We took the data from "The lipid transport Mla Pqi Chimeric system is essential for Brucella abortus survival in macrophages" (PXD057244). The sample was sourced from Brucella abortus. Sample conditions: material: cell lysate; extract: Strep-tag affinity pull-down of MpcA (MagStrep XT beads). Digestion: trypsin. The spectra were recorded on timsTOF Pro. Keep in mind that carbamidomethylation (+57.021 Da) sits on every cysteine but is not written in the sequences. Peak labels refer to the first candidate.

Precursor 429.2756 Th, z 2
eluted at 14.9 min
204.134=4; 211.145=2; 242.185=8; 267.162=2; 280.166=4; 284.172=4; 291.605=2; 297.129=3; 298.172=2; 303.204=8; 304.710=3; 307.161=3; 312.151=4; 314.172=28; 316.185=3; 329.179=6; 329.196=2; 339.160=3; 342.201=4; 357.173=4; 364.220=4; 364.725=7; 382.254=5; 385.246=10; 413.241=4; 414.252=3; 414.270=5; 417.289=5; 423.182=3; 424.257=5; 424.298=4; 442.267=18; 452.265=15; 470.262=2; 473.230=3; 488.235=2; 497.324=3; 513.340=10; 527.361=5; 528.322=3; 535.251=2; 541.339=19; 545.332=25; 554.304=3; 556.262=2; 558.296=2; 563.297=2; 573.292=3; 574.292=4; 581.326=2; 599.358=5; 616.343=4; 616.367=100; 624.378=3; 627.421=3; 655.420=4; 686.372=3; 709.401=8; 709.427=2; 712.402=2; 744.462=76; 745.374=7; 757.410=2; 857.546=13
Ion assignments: [(616.367, "y6"), (744.462, "y7"), (314.172, "int(AEL)"), (545.332, "y5"), (442.267, "b4"), (857.546, "prec"), (242.185, "b2"), (303.204, "y3"), (424.257, "b4-H2O"), (414.270, "a4"), (413.241, "int(AELV)"), (204.134, "y2"), (364.220, "y7-NH3++"), (342.201, "int(ELV)")]
First choice: LKAELVGK (99%)
Modified residues: none; Calculated monoisotopic mass: 856.5382 Da; Precursor error: -1.8 ppm; Matched intensity: 59%; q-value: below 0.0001; Protein: Probable periplasmic serine endoprotease DegP-like (BruAb1_1389, Q57CB4); Position in protein: 146-153; Neutral mass: 856.537 Da; Residues the ladder does not order: G7-K8